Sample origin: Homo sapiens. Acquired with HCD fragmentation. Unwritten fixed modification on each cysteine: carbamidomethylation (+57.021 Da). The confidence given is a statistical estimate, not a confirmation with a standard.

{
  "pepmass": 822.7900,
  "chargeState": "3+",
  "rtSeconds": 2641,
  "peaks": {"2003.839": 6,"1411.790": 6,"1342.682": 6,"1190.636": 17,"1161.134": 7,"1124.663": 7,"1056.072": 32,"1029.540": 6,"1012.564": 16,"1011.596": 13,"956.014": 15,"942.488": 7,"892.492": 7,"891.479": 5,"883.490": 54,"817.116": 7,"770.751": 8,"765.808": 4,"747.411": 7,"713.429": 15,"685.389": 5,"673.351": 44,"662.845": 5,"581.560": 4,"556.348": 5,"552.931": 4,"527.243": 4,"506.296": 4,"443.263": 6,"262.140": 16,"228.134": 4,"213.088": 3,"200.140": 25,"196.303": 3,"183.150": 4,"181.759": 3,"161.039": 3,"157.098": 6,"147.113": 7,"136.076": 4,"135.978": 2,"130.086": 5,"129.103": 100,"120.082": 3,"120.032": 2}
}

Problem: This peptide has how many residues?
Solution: The peptide is 22 residues long.

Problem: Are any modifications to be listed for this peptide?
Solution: No, none.

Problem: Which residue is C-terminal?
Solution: Lysine (K).

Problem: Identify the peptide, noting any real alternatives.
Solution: NLKSIEEQLGTEIKPIPSNIDK
Confidence in the match: near certain, 99%

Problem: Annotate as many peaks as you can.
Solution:
ion	m/z
y1-H2O	129.10
y1-NH3	130.09
y1	147.11
a2	200.14
b2	228.13
y2	262.14
b4	443.26
y9 2+	506.30
b5	556.35
b12-H2O 2+	662.85
y6	673.35
b6	685.39
precursor-NH3 3+	817.12
y8	883.49
y16 2+	891.48
b8	942.49
y17 2+	956.01
y9	1011.60
y18 2+	1012.56
y19 2+	1056.07
y10	1124.66
b12	1342.68
y13	1411.79

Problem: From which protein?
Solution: Probable ATP-dependent RNA helicase DDX6 (DDX6, P26196), residues 445 to 466.